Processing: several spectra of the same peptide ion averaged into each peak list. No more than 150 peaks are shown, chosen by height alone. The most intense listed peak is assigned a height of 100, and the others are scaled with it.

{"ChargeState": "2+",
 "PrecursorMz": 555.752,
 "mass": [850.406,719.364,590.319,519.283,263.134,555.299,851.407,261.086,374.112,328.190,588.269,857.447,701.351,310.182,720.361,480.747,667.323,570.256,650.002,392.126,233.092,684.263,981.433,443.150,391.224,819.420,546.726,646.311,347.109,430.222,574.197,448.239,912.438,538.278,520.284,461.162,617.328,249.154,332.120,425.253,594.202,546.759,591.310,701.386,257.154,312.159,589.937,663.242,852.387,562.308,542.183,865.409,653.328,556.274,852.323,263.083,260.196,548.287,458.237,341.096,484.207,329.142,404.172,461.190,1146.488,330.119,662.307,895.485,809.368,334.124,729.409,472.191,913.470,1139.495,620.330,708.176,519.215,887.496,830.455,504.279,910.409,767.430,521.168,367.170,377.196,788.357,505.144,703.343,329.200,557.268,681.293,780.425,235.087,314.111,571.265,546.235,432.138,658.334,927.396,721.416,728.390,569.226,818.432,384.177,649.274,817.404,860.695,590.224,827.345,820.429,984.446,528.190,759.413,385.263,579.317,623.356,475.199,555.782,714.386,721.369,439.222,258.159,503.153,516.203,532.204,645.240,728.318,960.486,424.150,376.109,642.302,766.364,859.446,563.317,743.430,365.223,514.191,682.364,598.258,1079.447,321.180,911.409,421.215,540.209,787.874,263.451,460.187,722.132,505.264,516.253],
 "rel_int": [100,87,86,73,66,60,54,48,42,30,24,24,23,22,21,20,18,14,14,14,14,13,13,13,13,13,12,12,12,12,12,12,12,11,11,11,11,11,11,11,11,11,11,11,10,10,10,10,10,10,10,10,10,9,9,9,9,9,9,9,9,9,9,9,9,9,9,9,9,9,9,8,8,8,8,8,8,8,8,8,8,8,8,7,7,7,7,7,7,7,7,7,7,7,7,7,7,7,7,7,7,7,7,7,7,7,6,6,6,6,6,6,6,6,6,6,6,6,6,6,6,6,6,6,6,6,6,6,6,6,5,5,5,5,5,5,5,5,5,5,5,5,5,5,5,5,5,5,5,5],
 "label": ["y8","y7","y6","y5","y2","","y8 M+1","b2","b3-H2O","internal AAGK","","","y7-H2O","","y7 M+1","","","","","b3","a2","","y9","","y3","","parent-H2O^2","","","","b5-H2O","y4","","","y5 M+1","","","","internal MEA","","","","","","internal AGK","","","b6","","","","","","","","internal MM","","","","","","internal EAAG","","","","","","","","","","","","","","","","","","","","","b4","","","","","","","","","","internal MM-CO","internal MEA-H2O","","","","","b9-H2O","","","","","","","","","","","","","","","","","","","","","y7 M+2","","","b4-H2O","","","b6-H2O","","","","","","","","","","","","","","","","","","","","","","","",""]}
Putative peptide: EMMEAAGKPF 99%
Elemental formula: C48H75N11O15S2; Theoretical neutral mass: 1109.4886 Da; Share of listed intensity explained: 44%; Backbone bonds with an ion: 8 of 9; Order not shown by the fragments: P9-F10

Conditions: The sample is from Zea mays. Fragmentation by CID.